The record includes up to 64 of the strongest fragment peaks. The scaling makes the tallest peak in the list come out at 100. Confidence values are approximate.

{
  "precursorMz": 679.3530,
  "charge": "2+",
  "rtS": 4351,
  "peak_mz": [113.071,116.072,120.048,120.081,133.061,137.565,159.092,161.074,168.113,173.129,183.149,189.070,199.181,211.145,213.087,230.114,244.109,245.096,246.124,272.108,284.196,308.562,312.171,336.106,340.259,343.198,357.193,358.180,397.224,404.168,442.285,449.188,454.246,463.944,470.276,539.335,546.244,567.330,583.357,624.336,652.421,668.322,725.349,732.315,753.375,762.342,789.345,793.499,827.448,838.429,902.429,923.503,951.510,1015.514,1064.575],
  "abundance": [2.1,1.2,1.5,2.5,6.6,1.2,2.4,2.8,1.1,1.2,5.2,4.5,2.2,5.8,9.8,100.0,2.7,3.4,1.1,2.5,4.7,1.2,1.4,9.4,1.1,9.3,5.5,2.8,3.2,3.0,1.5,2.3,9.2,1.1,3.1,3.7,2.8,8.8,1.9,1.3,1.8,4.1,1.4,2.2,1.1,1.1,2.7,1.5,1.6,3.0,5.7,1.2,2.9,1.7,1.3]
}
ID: GMM(ox)PIWGIILPN (prob. 0.90) / GM(ox)MPIWGIILPN (prob. 0.05)
Localization is not certain.
PTMs: oxidation on M3; Monoisotopic mass: 1356.6934 Da; Intensity explained: 84%; Backbone bonds with an ion: 8 of 11; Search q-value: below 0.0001; Source protein: Phosphoglycerate mutase family protein (FUG_LOCUS585, A0A2H3FLA1); Protein positions: 234-245; Protein's organism: Gibberella zeae; Observed mass: 1356.691 Da; Order not fixed by the main ion series: G1-M2, P4-I5, W6-G7
Fragment matches (first sequence): 133.061 is y1, 159.092 is imm. W, 161.074 is a2, 183.149 is internal PI-CO, 189.070 is b2, 211.145 is internal PI, 213.087 is y2-NH3, 230.114 is y2, 244.109 is internal WG, 245.096 is internal M(ox)P, 272.108 is b3-CH4SO, 284.196 is internal GII, 336.106 is b3, 340.259 is internal IIL, 343.198 is y3, 357.193 is internal IWG, 358.180 is internal M(ox)PI, 397.224 is internal PIW, 454.246 is internal PIWG, 470.276 is internal IWGI, 546.244 is b5, 567.330 is internal PIWGI, 668.322 is b6-CH4SO, 725.349 is b7-CH4SO, 789.345 is b7, 838.429 is b8-CH4SO, 902.429 is b8, 951.510 is b9-CH4SO, 1015.514 is b9

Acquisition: The sample material stems from Fusarium graminearum. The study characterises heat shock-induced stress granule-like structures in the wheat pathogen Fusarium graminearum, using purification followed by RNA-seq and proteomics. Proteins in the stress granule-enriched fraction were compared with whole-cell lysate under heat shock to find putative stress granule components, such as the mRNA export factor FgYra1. Experimental condition: extract: stress granule-enriched fraction. Enzymatic digestion was performed using trypsin. The instrument in this experiment was Q Exactive.